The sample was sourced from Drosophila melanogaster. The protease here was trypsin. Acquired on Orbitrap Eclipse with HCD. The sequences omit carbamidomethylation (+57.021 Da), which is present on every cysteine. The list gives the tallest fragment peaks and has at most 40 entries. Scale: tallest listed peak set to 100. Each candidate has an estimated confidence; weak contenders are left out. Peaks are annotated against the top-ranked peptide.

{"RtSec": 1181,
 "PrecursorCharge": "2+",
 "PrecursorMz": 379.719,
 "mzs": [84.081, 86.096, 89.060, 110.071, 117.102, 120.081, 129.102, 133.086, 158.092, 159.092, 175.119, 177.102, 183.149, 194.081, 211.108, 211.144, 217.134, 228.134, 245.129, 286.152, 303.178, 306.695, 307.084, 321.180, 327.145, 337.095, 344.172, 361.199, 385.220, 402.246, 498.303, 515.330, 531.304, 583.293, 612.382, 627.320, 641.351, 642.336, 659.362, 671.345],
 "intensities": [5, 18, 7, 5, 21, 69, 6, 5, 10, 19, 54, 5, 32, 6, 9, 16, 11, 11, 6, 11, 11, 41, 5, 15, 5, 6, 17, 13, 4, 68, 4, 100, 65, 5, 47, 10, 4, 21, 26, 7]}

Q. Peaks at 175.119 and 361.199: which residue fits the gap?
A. The interval measures 186.080 and matches tryptophan (W), residue mass 186.079.

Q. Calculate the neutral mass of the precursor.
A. A neutral mass of 757.423 Da follows from (m/z − 1.00728) × 2.

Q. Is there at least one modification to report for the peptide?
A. No, there is none to report.

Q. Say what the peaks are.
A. 175.119 [y1 +R], 361.199 [y2 +W], 531.304 [y4 +GL], 659.362 [y6 +GA], 228.134 [b3 +VGA], 158.092 [y1-NH3], 344.172 [y2-NH3], 642.336 [y6-NH3], 129.102 [a2], 86.096 [L/I immonium], 159.092 [W immonium]

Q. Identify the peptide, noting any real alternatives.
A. VGAGLWR [good]

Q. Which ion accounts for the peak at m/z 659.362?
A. The peak at m/z 659.362 comes from y6, that is, the last 6 residues (GAGLWR), charge 1+.